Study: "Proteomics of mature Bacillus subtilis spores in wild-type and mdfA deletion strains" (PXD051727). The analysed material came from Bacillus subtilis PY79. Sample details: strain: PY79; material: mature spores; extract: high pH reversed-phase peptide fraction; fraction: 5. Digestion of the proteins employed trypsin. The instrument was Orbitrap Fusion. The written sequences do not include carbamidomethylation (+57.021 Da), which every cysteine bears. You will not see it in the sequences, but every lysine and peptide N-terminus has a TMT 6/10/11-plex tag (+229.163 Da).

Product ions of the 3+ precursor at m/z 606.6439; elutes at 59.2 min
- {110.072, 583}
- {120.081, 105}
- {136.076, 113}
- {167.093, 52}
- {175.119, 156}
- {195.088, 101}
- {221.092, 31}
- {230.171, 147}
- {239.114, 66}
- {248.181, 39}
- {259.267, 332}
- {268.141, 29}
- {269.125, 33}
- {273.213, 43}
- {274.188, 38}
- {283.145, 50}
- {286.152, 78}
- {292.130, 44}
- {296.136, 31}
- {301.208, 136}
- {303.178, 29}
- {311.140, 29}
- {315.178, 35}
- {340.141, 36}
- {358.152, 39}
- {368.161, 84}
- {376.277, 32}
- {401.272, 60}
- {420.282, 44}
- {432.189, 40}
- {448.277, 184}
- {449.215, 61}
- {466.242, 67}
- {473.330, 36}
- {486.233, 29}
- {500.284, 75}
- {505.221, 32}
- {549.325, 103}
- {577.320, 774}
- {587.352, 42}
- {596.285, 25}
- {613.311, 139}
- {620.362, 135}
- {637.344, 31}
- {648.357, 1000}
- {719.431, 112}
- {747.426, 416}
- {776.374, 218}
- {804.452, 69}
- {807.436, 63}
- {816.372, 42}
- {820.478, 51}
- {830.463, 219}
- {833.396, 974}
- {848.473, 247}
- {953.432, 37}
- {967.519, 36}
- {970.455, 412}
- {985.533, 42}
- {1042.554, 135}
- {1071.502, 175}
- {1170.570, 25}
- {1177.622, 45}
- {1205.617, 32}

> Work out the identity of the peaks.
110.072 imm. H, 120.081 imm. F, 136.076 imm. Y, 167.093 int(HG-28), 175.119 y1, 195.088 int(HG), 221.092 int(GY), 230.171 cleaved tag, 239.114 int(TH), 273.213 a1, 283.145 int(YF-28), 286.152 y2-17, 292.130 int(YQ), 296.136 int(THG), 301.208 b1, 303.178 y2, 311.140 int(YF), 358.152 int(HGY), 368.161 int(GYF), 420.282 a2, 448.277 b2, 449.215 y3-17, 466.242 y3, 505.221 int(HGYF), 549.325 a3, 577.320 b3, 596.285 y4-17, 613.311 y4, 620.362 a4, 648.357 b4, 719.431 a5, 747.426 b5, 776.374 y5, 816.372 y6-17, 820.478 a6, 830.463 b6-18, 833.396 y6, 848.473 b6, 953.432 y7-17, 967.519 b7-18, 970.455 y7, 985.533 b7, 1042.554 b8, 1071.502 y8, 1170.570 y9, 1177.622 a9, 1205.617 b9

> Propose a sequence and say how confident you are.
AFEAVTHGYFYQR, probability 0.99

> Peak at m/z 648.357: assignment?
m/z 648.357 is b4: the first 4 residues (AFEA), charge 1+.